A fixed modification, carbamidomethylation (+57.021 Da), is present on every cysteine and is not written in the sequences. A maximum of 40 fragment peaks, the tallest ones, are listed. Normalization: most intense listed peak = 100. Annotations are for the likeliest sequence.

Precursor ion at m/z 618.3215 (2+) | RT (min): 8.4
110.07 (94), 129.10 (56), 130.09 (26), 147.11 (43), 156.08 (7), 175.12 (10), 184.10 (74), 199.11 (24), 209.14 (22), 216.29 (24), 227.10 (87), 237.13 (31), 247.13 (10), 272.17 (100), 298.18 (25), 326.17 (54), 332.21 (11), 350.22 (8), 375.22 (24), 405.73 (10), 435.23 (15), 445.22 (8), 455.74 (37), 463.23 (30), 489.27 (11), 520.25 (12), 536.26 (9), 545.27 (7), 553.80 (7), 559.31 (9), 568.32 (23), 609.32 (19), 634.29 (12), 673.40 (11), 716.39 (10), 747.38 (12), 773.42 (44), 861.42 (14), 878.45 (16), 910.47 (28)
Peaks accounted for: 147.11 = y1+ | 375.22 = y3+ | 716.39 = y7+ | 773.42 = y8+ | 463.23 = b3+ | 520.25 = b4+ | 634.29 = b6+ | 861.42 = b8+ | 545.27 = b10++ | 129.10 = y1-H2O+ | 130.09 = y1-NH3+ | 445.22 = b3-H2O+ | 536.26 = b10-H2O++ | 435.23 = a3+ | 609.32 = precursor-H2O++ | 110.07 = imm. H
Best candidate: HK(+100.02)PGGGQVEVK
Est. probability: 0.85
Molecular formula: C53H86N16O18
Theoretical neutral mass: 1234.6306 Da
Bond coverage: 5 of 10
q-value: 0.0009
Taxon: Mus musculus
Cleavage: one end was not made by the enzyme

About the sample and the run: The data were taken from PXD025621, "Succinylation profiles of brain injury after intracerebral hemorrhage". The sample analysed here came from Mus musculus. Experimental condition: strain: C57BL/6; material: brain tissue; treatment: sham (saline injection); time: 3 days after surgery; extract: succinyllysine-enriched peptides. The proteins were cleaved with trypsin. Recorded with HCD fragmentation (instrument: Q Exactive HF).